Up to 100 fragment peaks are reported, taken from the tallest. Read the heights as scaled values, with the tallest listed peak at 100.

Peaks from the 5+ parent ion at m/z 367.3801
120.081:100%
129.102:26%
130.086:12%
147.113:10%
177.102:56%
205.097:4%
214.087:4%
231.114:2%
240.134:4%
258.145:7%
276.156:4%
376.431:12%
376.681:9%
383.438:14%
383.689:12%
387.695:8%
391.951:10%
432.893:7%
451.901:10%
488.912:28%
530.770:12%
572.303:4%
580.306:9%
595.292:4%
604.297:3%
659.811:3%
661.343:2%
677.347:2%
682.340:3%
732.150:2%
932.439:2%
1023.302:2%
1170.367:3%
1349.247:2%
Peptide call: GFM(ox)QGHVNRQEKEEK
Estimated probability: 99%
Close rivals: nothing close
Theoretical neutral mass: 1831.8635 Da; Precursor mass error: +0.3 ppm; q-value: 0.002; Protein match: ATP-dependent DNA/RNA helicase DHX36 (DHX36, Q9H2U1); Protein positions: 421-435; Residues the ladder does not order: G1-F2, M3-Q4, N8-E13
Labelled peaks:
m/z 120.081: imm F
m/z 129.102: y1-H2O
m/z 130.086: y1-NH3
m/z 147.113: y1
m/z 177.102: a2
m/z 205.097: b2
m/z 258.145: y2-H2O
m/z 276.156: y2
m/z 432.893: y10 3+
m/z 451.901: y11 3+
m/z 530.770: y8 2+
m/z 580.306: y9 2+
m/z 677.347: y11 2+

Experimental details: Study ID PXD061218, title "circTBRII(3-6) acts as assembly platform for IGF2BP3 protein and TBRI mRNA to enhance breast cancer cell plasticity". The sample was obtained from Homo sapiens. Sample conditions: strain: MDA-MB-231; material: cell lysate; extract: RNA pull-down with biotinylated antisense probe, on-bead tryptic digest. Digestion protease: trypsin. These are HCD spectra acquired on Orbitrap Exploris 480.